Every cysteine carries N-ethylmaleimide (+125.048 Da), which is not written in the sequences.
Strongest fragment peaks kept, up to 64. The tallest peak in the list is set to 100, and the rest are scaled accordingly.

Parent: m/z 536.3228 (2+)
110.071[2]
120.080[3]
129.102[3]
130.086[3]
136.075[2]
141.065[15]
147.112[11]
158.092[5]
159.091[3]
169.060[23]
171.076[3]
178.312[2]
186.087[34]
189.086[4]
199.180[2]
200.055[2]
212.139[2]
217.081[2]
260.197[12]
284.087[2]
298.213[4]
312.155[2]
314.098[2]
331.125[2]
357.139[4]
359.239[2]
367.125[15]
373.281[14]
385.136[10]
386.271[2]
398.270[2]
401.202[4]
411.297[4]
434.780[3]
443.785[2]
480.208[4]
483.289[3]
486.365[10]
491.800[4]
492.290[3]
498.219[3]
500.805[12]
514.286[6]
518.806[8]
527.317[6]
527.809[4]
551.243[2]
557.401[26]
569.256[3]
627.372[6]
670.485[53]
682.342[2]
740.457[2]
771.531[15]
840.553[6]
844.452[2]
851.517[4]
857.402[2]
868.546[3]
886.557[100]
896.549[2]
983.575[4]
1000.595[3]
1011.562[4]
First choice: ANDTLAIILK [0.99]
Error: -2.3 ppm | Bonds covered: 9 of 9 | Precursor neutral mass: 1070.631 Da
Annotated peaks: 129.102 y1-H2O, 130.086 y1-NH3, 147.112 y1, 158.092 a2, 169.060 b2-NH3, 186.087 b2, 189.086 int DT-CO, 217.081 int DT, 260.197 y2, 284.087 b3-NH3, 298.213 int LAI, 331.125 int NDT, 373.281 y3, 385.136 b4-NH3, 386.271 y7^2+, 401.202 int DTLA, 411.297 int LAII, 434.780 y8-H2O^2+, 443.785 y8^2+, 486.365 y4, 491.800 y9-H2O^2+, 492.290 y9-NH3^2+, 498.219 b5-NH3, 500.805 y9^2+, 527.317 p-H2O^2+, 527.809 p-NH3^2+, 557.401 y5, 569.256 b6-NH3, 670.485 y6, 682.342 b7-NH3, 771.531 y7, 868.546 y8-H2O, 886.557 y8, 983.575 y9-NH3, 1000.595 y9

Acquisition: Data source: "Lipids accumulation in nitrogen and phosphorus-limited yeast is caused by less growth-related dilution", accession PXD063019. Organisms in this study: Yarrowia lipolytica and Rhodotorula toruloides. Digestion: trypsin. Peptides were fragmented with HCD.